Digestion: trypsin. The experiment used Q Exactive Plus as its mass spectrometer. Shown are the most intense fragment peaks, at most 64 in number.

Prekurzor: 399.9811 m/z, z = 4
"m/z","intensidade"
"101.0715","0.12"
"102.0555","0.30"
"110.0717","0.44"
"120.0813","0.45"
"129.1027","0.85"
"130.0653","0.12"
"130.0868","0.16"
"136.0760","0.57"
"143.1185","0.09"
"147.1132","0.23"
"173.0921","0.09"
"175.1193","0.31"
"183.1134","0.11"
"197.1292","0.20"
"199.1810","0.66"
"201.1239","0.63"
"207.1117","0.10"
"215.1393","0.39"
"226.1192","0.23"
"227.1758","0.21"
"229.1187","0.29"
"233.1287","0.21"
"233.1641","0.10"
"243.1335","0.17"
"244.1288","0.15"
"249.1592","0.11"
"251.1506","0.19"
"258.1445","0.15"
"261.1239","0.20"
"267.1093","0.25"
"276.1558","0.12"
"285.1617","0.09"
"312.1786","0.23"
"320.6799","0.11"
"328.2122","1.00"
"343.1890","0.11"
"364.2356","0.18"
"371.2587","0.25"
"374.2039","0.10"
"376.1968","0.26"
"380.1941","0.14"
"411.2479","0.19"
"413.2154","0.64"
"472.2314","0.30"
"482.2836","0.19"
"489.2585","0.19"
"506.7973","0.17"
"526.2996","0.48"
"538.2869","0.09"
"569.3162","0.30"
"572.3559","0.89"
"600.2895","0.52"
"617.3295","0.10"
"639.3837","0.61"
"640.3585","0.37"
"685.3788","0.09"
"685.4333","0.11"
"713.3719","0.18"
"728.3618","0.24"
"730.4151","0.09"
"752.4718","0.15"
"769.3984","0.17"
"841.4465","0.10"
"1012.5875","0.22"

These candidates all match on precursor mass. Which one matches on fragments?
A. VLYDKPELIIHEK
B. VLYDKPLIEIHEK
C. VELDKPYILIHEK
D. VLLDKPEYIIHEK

Chosen: C (VELDKPYILIHEK).

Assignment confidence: very strong
Annotation:
- y1-H2O, 129.10
- y3, 413.22
- a2, 201.12
- y5, 639.38
- Imm-Y, 136.08
- y4, 526.30
- Imm-H, 110.07
- Imm-E, 102.06
- b2, 229.12
- y1, 147.11
- y8, 1012.59
- LIH internal, 364.24
- y8^2+, 506.80
- y1-NH3, 130.09
- y2-H2O, 258.14
- y6, 752.47
- IHE internal, 380.19
- y2, 276.16
- y3^2+, 207.11
Likely also present: RWEQLLEASAVHR [z=4] - y1 175.12, y2 312.18, b2 343.19, y3 411.25, b3 472.23, y4 482.28, y5 569.32, b4 600.29, y6 640.36, b5 713.37, y7 769.40